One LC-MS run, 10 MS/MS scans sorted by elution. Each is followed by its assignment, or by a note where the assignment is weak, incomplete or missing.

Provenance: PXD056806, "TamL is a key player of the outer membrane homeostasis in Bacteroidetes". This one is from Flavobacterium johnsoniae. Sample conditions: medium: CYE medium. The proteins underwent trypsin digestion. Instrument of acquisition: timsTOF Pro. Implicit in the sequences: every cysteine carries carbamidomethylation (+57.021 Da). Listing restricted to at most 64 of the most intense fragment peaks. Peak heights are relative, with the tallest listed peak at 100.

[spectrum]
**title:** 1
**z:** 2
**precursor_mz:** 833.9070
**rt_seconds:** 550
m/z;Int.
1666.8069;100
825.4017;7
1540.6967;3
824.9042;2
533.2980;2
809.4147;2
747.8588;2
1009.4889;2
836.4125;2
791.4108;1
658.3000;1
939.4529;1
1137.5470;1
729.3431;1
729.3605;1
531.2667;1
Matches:
#1 ATDKNQAEFETERK, very likely
Fragment annotation:
825.40 → parent-NH3^2
824.90 → parent-H2O^2
533.30 → y(4)
809.41 → y(6)
747.86 → y(12)^2
1009.49 → y(8)
791.41 → y(6)-H2O
658.30 → b(6)
1137.55 → y(9)
729.36 → b(7)

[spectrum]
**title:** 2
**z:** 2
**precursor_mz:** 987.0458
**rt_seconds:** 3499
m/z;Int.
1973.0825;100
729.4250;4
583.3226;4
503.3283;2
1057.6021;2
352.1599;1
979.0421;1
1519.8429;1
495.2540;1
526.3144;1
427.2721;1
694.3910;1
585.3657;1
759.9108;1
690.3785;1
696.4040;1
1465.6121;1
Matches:
#1 IQNVQLGYTLNPEISKR, very likely
Fragment annotation:
1973.08 → parent
729.43 → y(6)
583.32 → b(5)
503.33 → y(4)
1057.60 → y(9)
759.91 → y(13)^2
696.40 → b(6)

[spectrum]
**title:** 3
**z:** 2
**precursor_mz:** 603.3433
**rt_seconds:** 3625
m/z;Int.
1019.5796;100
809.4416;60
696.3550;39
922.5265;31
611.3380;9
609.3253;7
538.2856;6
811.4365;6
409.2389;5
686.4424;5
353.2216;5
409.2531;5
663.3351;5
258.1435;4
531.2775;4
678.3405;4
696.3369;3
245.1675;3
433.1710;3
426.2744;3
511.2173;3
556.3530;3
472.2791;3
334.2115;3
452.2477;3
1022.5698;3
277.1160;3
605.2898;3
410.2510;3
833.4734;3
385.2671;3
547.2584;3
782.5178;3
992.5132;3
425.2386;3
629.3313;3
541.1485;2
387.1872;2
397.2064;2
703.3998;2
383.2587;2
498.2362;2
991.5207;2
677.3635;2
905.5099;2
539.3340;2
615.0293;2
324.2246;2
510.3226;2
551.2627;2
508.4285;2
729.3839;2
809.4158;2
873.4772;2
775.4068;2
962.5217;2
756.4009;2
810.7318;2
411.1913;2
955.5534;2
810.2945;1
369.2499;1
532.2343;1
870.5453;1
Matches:
#1 SVPLISAEYVK, near certain
Fragment annotation:
1019.58 → y(9)
809.44 → y(7)
696.36 → y(6)
922.53 → y(8)
611.34 → internal-PLISAE
609.33 → y(5)
538.29 → y(4)
409.24 → y(3)
678.34 → y(6)-H2O
905.51 → y(8)-NH3
510.32 → b(5)

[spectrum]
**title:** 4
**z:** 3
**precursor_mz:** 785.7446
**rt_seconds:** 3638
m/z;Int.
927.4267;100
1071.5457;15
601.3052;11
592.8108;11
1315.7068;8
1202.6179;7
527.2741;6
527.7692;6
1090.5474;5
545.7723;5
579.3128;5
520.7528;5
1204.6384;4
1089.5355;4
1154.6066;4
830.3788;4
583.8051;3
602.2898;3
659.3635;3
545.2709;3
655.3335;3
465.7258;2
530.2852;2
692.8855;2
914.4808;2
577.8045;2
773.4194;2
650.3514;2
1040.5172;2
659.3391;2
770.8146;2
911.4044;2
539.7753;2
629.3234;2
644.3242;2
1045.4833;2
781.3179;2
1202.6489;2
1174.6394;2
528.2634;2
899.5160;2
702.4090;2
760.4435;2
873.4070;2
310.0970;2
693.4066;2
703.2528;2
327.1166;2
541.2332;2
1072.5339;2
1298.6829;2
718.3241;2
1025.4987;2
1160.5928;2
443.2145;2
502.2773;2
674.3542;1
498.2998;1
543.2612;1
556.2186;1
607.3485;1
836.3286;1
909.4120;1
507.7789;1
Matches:
#1 SLSELKNESTIIIPNDPTNGGR, very likely
Fragment annotation:
927.43 → y(9)
1071.55 → b(10)-H2O
601.31 → y(6)
592.81 → b(11)-H2O^2
1315.71 → b(12)
1202.62 → b(11)
1090.55 → b(10) M+1
520.75 → y(10)^2
1089.54 → b(10)
830.38 → y(8)
545.27 → b(10)^2
530.29 → b(5)
1040.52 → y(10)
1072.53 → b(10)-NH3
1298.68 → b(12)-NH3
909.41 → y(9)-H2O

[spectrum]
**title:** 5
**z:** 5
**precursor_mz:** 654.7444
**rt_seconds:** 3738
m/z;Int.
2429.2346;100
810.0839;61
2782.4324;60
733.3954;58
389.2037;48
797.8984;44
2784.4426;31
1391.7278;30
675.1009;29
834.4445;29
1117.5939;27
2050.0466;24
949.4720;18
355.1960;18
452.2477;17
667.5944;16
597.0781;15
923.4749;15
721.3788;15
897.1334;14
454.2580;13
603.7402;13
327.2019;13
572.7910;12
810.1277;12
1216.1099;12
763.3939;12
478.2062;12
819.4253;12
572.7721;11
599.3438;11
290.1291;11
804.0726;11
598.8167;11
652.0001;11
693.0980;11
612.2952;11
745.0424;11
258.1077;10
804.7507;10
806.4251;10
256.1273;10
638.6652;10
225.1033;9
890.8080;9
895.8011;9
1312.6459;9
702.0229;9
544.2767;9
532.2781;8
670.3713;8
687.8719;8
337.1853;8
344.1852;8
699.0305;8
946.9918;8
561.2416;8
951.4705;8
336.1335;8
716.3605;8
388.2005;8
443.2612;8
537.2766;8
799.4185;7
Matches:
#1 SSTIVPSGIPVHRPMGQTLPAGHDTPVFGASR, very likely
Fragment annotation:
810.08 → y(23)^3
2782.43 → y(27)
733.40 → y(7)
389.20 → b(4)
1391.73 → y(27)^2
834.44 → y(8)
949.47 → y(9)
355.20 → internal-PSGI
452.25 → internal-PSGIP
923.47 → b(18)^2
763.39 → y(15)^2
478.21 → internal-PAGHD
258.11 → b(3)-H2O
895.80 → y(26)^3
699.03 → y(20)^3
716.36 → y(7)-NH3
537.28 → y(5)

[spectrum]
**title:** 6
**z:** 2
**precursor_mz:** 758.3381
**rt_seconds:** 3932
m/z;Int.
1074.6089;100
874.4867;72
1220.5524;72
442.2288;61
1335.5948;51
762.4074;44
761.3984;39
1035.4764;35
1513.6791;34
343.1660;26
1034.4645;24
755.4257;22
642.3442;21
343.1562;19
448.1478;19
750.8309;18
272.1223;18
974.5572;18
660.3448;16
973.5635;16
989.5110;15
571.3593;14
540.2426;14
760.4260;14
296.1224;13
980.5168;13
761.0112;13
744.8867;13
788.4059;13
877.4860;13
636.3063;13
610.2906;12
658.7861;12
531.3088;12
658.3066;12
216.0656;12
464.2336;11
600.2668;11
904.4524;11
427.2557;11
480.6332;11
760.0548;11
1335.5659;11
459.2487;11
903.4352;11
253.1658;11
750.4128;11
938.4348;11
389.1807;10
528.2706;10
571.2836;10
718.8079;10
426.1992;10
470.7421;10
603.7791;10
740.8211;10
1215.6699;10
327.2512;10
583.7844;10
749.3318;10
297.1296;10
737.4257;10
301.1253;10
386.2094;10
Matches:
#1 IRNFEQDMWNY, near certain
Fragment annotation:
1220.55 → b(9)
1034.46 → b(8)
642.34 → b(5)-H2O
660.34 → b(5)
296.12 → y(2)
788.41 → b(6)
658.79 → b(10)-H2O^2
531.31 → b(4)
903.44 → b(7)
253.17 → b(2)-NH3
749.33 → parent-H2O^2
Looks chimeric with: VGDAVTVLPSLTESK (2+), giving b(3) 272.12, b(5) 442.23, y(4) 464.23, b(8) 755.43, y(8) 874.49, y(9) 973.56, y(10) 1074.61

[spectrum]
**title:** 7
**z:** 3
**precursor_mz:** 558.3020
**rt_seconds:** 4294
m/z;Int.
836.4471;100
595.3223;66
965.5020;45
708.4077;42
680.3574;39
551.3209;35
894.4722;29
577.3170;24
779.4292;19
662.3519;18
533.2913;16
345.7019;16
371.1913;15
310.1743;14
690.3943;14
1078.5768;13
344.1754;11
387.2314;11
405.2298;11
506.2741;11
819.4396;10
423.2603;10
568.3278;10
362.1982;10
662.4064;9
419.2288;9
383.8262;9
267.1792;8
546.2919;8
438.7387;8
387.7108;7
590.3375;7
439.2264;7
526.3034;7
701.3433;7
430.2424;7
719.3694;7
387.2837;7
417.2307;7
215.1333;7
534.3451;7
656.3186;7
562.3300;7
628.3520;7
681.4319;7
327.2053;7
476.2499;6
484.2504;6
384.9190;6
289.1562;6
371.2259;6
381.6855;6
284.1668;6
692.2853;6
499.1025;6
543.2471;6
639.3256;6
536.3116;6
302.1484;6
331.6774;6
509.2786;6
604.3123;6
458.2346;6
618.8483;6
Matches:
#1 FKAFTLEGVEQIYK, near certain
Fragment annotation:
836.45 → y(7)
595.32 → b(5)
965.50 → y(8)
708.41 → b(6)
680.36 → y(5)
551.32 → y(4)
894.47 → b(8)
577.32 → b(5)-H2O
779.43 → y(6)
662.35 → y(5)-H2O
345.70 → b(6)-H2O^2
371.19 → internal-EQI
310.17 → y(2)
690.39 → b(6)-H2O
1078.58 → y(9)
819.44 → b(7)-H2O
423.26 → y(3)
419.23 → b(7)^2
438.74 → b(8)-H2O^2
439.23 → b(8)-NH3^2
331.68 → y(5)-H2O^2
509.28 → y(13)^3

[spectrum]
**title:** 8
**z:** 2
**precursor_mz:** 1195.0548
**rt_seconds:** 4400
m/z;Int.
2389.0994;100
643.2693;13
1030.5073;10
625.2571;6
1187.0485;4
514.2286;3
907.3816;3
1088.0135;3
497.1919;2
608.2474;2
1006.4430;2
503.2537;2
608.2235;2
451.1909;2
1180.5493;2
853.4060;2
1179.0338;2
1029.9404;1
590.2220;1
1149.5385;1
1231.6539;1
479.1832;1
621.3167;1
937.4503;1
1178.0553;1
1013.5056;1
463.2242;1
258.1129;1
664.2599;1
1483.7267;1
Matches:
#1 ESNPSQPLTSGVWVGDWSDEAK, toss-up
Fragment annotation:
2389.10 → parent
643.27 → b(6)
625.26 → b(6)-H2O
907.38 → y(8)
497.19 → b(5)-H2O
1006.44 → y(9)
1180.55 → b(12)-NH3
853.41 → b(8)

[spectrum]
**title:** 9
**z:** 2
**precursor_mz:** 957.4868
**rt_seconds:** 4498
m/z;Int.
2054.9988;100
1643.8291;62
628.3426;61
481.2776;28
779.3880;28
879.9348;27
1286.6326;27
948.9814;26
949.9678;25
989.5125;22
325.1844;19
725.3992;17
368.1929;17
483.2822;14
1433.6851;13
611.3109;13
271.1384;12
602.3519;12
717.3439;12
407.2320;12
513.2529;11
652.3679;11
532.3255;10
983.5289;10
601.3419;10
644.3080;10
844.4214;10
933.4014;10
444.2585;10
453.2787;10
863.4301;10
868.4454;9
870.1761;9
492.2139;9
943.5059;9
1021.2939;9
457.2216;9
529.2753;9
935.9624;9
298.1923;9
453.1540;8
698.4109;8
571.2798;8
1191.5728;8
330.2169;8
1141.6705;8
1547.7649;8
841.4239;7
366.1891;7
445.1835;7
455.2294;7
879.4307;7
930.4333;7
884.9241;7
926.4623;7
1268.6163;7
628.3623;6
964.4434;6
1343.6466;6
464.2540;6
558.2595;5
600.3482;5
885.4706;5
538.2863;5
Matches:
#1 GVNPIFPTYGSEFSISAK, near certain
Fragment annotation:
1643.83 → y(15)
628.34 → b(6)
481.28 → b(5)
1286.63 → y(12)
948.98 → parent-NH3^2
989.51 → b(9)
325.18 → internal-NPI
725.40 → b(7)
368.19 → b(4)
1433.69 → y(13)
611.31 → b(6)-NH3
271.14 → b(3)
717.34 → y(13)^2
652.37 → y(6)
453.28 → a(5)
868.45 → y(8)
879.43 → y(16)^2
1268.62 → y(12)-H2O
464.25 → b(5)-NH3
600.35 → a(6)
Looks chimeric with: GNWVLTNVSYPGSDYIK (2+), giving b(4) 457.22, y(4) 538.29, y(7) 779.39, y(12) 1343.65

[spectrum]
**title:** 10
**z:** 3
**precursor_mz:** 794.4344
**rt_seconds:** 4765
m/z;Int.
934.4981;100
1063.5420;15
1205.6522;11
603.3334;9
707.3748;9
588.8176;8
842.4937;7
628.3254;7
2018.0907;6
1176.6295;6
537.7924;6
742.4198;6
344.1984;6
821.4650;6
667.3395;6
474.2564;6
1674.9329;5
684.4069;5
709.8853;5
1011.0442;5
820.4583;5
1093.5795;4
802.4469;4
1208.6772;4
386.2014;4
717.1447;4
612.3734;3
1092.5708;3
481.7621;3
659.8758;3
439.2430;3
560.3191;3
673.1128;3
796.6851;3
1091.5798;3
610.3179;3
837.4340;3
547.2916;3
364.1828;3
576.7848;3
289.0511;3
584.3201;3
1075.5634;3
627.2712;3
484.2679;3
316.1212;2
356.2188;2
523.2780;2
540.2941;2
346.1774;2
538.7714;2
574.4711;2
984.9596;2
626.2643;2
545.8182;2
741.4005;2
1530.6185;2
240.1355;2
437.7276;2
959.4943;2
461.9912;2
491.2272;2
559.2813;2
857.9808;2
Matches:
#1 VTYPFVIGSQIIEPGIQAYTGK, very likely
Fragment annotation:
934.50 → y(9)
1063.54 → y(10)
1205.65 → b(11)
707.37 → b(6)
588.82 → y(11)^2
2018.09 → y(19)
1176.63 → y(11)
344.20 → internal-PFV
667.34 → y(6)
820.46 → b(7)
1093.58 → b(10) M+1
802.45 → b(7)-H2O
386.20 → internal-IGSQ
1092.57 → b(10)
364.18 → b(3)
356.22 → internal-IIE
346.18 → b(3)-H2O